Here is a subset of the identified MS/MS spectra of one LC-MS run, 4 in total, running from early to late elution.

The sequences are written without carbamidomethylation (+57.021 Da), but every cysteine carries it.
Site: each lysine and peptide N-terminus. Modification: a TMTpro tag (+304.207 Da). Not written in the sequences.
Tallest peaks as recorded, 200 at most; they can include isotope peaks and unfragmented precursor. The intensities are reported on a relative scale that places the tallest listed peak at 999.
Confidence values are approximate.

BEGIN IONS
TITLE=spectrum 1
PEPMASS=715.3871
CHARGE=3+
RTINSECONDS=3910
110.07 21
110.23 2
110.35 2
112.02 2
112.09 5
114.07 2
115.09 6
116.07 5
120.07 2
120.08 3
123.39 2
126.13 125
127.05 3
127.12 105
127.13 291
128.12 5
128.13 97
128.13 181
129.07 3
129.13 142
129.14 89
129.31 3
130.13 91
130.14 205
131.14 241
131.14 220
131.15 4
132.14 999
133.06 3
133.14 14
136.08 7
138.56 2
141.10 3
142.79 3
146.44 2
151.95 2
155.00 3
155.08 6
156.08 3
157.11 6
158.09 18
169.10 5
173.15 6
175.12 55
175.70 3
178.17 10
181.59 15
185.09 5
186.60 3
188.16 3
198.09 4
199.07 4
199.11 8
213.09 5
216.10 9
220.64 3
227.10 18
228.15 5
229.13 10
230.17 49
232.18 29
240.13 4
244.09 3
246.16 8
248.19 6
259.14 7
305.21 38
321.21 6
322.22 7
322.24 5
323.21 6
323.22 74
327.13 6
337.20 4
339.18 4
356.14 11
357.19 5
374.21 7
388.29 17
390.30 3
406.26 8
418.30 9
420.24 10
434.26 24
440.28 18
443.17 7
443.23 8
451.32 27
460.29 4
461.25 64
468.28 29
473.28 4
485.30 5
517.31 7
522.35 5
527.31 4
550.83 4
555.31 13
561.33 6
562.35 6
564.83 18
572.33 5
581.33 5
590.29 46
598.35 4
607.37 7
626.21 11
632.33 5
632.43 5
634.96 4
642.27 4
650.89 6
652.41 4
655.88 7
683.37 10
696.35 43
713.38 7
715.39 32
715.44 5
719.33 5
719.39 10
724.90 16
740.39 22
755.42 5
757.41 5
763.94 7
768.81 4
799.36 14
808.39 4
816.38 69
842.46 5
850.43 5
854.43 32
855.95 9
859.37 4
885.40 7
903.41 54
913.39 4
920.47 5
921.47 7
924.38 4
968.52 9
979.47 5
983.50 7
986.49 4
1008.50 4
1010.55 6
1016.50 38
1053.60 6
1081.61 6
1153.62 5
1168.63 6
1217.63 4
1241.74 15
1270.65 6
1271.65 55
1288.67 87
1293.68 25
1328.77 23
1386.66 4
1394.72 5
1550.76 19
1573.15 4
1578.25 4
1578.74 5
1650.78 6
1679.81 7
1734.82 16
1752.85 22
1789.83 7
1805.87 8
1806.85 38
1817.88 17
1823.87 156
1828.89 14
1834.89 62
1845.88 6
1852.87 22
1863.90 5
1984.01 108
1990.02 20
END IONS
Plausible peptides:
1. EFDKLSPEESQAR	confident
Matched intensity: 69%; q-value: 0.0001; Observed mass: 2143.139 Da
Ions assigned:
ion	m/z
tag reporter	132.14
tag reporter	127.13
tag reporter	131.14
tag reporter	131.14
tag reporter	130.14
tag reporter	128.13
tag reporter	129.13
tag reporter	126.13
tag reporter	127.12
tag reporter	128.13
tag reporter	130.13
tag reporter	129.14
y7	816.38
y4	461.25
y1	175.12
y8	903.41
y5	590.29
b3	696.35
y9	1016.50
whole tag	305.21
precursor 3+	715.39
b1	434.26
b6	1328.77
b4 2+	564.83
y1-NH3	158.09
y10 2+	724.90
b5	1241.74
y7-NH3	799.36
tag reporter	133.14
internal PEE	356.14
y2-NH3	229.13
y12 2+	855.95
y2	246.16
a1	406.26
y4-H2O	443.23
internal SPEE	443.17
b6-H2O 2+	655.88
y8-H2O	885.40
y3	374.21
y1-H2O	157.11
immonium R-NH3	112.09
y3-NH3	357.19
y6	719.33
tag reporter	128.12
b9 2+	842.46
b2	581.33
internal PEESQA	642.27
tag reporter	131.15
immonium F	120.08

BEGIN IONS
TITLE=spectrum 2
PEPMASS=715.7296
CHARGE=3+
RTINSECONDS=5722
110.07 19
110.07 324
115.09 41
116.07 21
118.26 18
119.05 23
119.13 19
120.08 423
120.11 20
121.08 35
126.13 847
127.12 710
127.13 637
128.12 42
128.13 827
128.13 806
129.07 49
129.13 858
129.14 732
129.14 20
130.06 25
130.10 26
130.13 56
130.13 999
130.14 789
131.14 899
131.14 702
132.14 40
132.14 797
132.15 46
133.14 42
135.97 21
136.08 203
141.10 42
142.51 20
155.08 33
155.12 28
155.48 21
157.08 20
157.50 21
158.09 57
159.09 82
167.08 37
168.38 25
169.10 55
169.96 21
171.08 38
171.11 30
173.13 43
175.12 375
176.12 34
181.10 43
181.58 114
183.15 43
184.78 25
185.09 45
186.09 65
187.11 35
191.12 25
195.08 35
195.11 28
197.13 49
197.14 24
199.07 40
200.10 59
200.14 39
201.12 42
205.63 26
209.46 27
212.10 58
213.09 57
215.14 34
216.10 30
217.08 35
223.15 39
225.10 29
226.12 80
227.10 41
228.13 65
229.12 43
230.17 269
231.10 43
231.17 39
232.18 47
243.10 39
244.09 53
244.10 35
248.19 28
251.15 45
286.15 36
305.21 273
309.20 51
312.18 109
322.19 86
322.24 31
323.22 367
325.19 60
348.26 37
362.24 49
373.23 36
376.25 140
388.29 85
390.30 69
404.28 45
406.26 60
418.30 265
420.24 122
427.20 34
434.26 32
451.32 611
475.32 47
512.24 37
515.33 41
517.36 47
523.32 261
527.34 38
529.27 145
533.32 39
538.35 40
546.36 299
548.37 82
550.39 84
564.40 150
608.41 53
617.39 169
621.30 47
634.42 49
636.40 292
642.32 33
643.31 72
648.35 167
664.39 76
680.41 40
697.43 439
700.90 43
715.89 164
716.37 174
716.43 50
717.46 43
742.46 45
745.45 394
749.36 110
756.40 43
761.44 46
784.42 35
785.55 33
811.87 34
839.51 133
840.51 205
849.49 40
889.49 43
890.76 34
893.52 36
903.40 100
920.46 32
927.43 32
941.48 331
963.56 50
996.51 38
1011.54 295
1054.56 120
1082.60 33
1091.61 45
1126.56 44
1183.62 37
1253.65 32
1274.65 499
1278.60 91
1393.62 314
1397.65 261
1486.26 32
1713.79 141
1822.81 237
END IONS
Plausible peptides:
1. IQAQFAQLGQLNPQER	confident
Matched intensity: 56%; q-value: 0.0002; Observed mass: 2144.167 Da
Ions assigned:
ion	m/z
tag reporter	130.13
tag reporter	131.14
tag reporter	129.13
tag reporter	126.13
tag reporter	128.13
tag reporter	128.13
tag reporter	132.14
tag reporter	130.14
tag reporter	129.14
tag reporter	127.12
tag reporter	131.14
tag reporter	127.13
immonium F	120.08
b4	745.45
y1	175.12
y8	941.48
b2	546.36
whole tag	305.21
b1	418.30
b3	617.39
y4	529.27
y9	1054.56
y5	643.31
a1	390.30
internal LNP	325.19
y1-NH3	158.09
tag reporter	130.13
b6	963.56
tag reporter	132.15
b7	1091.61
y6	756.40
a4	717.46
tag reporter	128.12
tag reporter	133.14
tag reporter	132.14
y4-NH3	512.24
y2-H2O	286.15
immonium F iso1	121.08
y1 iso1	176.12
y11	1253.65
tag reporter	129.14

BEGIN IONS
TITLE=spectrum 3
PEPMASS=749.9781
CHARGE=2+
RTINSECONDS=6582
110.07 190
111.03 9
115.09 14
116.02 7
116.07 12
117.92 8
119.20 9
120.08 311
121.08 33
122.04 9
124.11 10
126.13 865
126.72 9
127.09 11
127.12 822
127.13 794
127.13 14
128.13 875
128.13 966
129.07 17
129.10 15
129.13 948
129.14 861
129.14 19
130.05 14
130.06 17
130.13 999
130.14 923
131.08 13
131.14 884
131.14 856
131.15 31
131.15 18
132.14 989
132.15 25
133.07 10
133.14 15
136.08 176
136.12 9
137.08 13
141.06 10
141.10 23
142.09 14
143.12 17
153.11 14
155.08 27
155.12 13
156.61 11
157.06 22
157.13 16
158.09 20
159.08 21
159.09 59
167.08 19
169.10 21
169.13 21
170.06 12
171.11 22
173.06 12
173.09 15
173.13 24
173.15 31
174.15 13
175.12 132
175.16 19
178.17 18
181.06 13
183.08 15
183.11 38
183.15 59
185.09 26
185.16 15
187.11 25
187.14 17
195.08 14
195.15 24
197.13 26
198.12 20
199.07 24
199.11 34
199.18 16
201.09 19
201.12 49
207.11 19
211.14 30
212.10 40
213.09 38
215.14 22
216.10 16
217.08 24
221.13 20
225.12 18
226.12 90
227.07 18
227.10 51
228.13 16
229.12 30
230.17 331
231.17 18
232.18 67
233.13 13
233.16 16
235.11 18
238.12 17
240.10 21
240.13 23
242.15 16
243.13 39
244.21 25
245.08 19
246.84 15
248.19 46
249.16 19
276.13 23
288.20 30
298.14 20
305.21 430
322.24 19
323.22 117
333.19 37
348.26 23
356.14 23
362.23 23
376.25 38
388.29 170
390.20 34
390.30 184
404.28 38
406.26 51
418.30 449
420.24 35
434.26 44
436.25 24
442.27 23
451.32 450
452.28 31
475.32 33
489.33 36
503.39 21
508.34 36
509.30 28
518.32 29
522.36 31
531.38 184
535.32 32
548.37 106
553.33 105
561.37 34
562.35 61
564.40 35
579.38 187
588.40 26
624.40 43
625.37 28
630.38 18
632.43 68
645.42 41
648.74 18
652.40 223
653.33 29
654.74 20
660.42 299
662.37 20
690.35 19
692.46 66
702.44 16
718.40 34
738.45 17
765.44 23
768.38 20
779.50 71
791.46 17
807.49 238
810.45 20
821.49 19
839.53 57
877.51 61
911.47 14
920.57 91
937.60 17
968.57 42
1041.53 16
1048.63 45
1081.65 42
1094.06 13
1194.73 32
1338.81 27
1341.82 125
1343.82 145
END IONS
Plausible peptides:
1. LLEFIQK	confident
Matched intensity: 74%; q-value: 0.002; Observed mass: 1497.942 Da
Ions assigned:
ion	m/z
tag reporter	130.13
tag reporter	132.14
tag reporter	128.13
tag reporter	129.13
tag reporter	130.14
tag reporter	131.14
tag reporter	128.13
tag reporter	126.13
tag reporter	129.14
tag reporter	131.14
tag reporter	127.12
tag reporter	127.13
y1	451.32
b1	418.30
whole tag	305.21
immonium F	120.08
b3	660.42
b4	807.49
y2	579.38
b2	531.38
a1	390.30
b5	920.57
a4	779.50
a3	632.43
y3	692.46
y2-NH3	562.35
y4	839.53
b6	1048.63
y6	1081.65
y5	968.57
internal LEF	390.20
y2-H2O	561.37
immonium F iso1	121.08
tag reporter	131.15
tag reporter	132.15
a2	503.39
tag reporter	129.14
tag reporter	131.15
tag reporter	133.14
tag reporter	127.13

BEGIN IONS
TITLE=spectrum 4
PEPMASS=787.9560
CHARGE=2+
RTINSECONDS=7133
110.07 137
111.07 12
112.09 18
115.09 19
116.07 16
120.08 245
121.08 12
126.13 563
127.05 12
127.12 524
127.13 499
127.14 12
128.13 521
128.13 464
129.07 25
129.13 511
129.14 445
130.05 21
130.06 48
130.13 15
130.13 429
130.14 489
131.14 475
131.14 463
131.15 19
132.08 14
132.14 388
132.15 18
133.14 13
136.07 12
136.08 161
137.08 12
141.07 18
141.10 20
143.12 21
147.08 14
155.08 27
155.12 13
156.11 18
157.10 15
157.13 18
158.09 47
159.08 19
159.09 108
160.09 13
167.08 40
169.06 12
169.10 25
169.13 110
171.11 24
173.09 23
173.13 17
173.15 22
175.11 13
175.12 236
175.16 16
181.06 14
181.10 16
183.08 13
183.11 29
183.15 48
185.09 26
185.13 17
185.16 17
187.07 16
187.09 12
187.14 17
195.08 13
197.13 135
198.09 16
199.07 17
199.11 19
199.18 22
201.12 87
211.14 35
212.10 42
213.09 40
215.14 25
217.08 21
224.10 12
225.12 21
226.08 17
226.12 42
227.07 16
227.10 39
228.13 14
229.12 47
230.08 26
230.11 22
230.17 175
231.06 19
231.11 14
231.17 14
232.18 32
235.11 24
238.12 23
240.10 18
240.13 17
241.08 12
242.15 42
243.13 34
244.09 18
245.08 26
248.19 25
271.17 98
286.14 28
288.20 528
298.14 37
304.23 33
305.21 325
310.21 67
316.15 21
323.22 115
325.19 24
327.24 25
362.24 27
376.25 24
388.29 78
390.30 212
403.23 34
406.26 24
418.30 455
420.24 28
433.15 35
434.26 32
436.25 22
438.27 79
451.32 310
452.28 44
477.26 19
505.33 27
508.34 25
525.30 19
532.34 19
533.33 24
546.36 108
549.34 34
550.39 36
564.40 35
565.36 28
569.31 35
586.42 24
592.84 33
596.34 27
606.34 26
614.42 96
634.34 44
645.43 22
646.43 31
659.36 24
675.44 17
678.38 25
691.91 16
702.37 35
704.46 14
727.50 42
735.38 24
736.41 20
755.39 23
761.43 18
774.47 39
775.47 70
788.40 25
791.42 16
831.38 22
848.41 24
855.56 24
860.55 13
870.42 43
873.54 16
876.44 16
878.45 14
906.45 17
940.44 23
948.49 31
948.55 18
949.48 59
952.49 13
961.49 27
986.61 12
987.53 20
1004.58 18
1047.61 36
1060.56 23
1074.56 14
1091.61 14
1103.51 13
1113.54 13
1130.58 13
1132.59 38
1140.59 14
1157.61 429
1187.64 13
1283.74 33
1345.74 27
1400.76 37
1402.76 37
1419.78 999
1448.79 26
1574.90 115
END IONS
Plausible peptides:
1. LPVIQMWDLR	confident
Matched intensity: 60%; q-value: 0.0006; Observed mass: 1573.897 Da
Ions assigned:
ion	m/z
tag reporter	126.13
y2	288.20
tag reporter	127.12
tag reporter	128.13
tag reporter	129.13
tag reporter	127.13
tag reporter	130.14
tag reporter	131.14
tag reporter	128.13
tag reporter	131.14
b1	418.30
tag reporter	129.14
tag reporter	130.13
y9	1157.61
tag reporter	132.14
whole tag	305.21
y1	175.12
a1	390.30
precursor	1574.90
immonium W	159.09
y2-NH3	271.17
b3	614.42
internal PVIQ	438.27
internal PVI	310.21
y1-NH3	158.09
b4	727.50
internal MWD	433.15
internal PVIQM	569.31
y3	403.23
y7	961.49
a3	586.42
y6	848.41
b5	855.56
internal PVIQMW	755.39
y8	1060.56
y6-NH3	831.38
tag reporter	131.15
immonium R-NH3	112.09
tag reporter	132.15
tag reporter	130.13
y9-NH3	1140.59
tag reporter	133.14
immonium W iso1	160.09
b6	986.61
tag reporter	127.14

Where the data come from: The sample was sourced from Mus musculus. Conditions of this sample: material: chondrocytes; extract: total protein (unenriched); fraction: 10. The proteins were cleaved with trypsin. Data were collected on Orbitrap Fusion Lumos.